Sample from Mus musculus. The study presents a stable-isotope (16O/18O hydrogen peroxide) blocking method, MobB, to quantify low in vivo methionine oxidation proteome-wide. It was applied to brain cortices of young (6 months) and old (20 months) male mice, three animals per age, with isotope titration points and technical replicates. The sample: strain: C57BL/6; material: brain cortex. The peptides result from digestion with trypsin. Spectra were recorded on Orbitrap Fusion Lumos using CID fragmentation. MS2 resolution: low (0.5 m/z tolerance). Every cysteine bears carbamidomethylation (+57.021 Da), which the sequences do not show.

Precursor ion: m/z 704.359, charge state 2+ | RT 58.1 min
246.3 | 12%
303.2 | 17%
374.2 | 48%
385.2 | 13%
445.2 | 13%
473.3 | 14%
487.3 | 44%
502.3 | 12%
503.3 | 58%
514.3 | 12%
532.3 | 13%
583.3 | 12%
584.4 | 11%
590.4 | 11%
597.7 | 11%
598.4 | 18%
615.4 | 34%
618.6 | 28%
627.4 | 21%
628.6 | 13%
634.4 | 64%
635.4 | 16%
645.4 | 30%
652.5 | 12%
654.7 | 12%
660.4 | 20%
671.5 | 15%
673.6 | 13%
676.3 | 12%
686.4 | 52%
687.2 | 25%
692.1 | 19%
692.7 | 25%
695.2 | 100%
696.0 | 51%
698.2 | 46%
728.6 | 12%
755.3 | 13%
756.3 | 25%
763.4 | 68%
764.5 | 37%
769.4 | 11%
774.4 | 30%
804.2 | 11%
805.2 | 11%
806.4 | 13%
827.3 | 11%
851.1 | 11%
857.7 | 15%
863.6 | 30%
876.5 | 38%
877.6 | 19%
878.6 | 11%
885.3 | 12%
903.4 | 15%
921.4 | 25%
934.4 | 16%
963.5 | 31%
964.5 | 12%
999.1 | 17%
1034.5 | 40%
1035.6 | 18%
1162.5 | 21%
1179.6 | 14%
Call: LDDTSLEFLQAR
Conf.: firm, 99%
Other candidates: -
PTMs: none
Elemental formula: C61H98N16O22
Calculated monoisotopic mass: 1406.7042 Da
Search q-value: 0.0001
Protein match: F-box/LRR-repeat protein 4 (Fbxl4, Q8BH70)
Order not shown by the fragments: L1-D2, D3-T4, A11-R12
Peak assignments: [(246.3, "y2"), (374.2, "y3"), (487.3, "y4"), (634.4, "y5"), (763.4, "y6"), (876.5, "y7"), (963.5, "y8"), (1179.6, "y10"), (590.4, "y10^2"), (445.2, "b4"), (532.3, "b5"), (645.4, "b6"), (774.4, "b7"), (921.4, "b8"), (1034.5, "b9"), (1162.5, "b10"), (514.3, "b5-18"), (627.4, "b6-18"), (756.3, "b7-18"), (903.4, "b8-18"), (695.2, "parent-18^2"), (635.4, "y5 M+1"), (764.5, "y6 M+1"), (877.6, "y7 M+1"), (964.5, "y8 M+1"), (1035.6, "b9 M+1")]